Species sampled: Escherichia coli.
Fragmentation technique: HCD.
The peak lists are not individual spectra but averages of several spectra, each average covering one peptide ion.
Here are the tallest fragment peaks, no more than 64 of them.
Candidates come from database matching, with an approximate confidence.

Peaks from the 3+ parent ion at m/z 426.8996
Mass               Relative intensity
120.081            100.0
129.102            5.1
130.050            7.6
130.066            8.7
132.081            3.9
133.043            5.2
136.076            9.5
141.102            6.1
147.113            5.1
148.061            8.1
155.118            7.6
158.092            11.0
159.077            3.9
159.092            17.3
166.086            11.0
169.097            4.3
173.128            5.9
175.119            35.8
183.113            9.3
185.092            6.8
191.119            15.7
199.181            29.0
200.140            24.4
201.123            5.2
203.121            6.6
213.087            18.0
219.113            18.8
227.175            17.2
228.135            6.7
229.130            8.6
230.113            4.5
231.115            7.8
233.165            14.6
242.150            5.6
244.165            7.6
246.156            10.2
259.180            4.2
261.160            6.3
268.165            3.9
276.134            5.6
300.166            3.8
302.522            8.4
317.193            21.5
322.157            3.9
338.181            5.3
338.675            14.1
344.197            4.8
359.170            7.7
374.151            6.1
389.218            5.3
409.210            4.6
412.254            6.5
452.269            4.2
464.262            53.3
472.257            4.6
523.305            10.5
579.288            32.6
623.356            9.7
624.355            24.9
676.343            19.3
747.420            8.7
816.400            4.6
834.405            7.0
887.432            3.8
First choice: IIFAGTPDFAAR [almost certain]
PTMs: none; Elemental formula: C60H91N15O16; Calculated monoisotopic mass: 1277.6768 Da; Bond coverage: 8 of 11; Order not shown by the fragments: F3-A4, G5-T6
Ion assignments: 175.119 y1 +R; 246.156 y2 +A; 317.193 y3 +A; 464.262 y4 +F; 579.288 y5 +D; 676.343 y6 +P; 338.675 y6++; 834.405 y8 +GT; 227.175 b2 +II; 158.092 y1-NH3; 229.130 y2-NH3; 300.166 y3-NH3; 816.400 y8-H2O; 887.432 y9-H2O; 199.181 a2; 159.077 GT internal; 185.092 PD-CO internal; 191.119 FA-CO internal; 213.087 PD internal; 219.113 FA internal; 230.113 AGT internal; 233.165 IF-CO internal; 261.160 IF internal; 276.134 FAG internal; 389.218 IFAG internal; 120.081 F immonium